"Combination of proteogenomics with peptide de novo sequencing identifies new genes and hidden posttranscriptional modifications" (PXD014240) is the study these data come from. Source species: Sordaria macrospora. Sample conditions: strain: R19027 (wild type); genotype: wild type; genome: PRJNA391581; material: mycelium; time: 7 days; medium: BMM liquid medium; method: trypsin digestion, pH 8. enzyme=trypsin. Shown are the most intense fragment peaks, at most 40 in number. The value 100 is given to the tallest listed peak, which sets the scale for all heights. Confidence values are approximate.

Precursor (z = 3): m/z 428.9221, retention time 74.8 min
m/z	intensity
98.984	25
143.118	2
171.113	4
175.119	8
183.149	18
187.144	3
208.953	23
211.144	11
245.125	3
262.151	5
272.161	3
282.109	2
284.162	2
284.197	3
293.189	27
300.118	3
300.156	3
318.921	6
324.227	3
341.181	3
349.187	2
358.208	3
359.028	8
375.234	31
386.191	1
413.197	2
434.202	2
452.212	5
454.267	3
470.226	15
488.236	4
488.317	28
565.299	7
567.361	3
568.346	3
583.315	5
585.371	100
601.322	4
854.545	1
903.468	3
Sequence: ESTLGLVPLLSR [secure]
Molecular formula: C57H101N15O18 | Mass error: -0.3 ppm | Intensity explained: 73% | Cleavages seen: 8 of 11 | Protein match: GB1/RHD3-type G domain-containing protein (SEY1, A0A8S8ZF01) | Measured neutral mass: 1283.744 Da | Order not fixed by the main ion series: E1-L4
Annotation:
143.118: LG-CO internal
171.113: LG internal
175.119: y1
183.149: PL-CO internal
211.144: PL internal
245.125: y2-NH3
262.151: y2
272.161: TLG internal
284.197: LGL internal
293.189: y5++
300.118: b3-H2O
324.227: PLL internal
358.208: y3-NH3
375.234: y3
470.226: b5-H2O
488.236: b5
488.317: y4
567.361: y5-H2O
568.346: y5-NH3
585.371: y5
601.322: b6
854.545: y8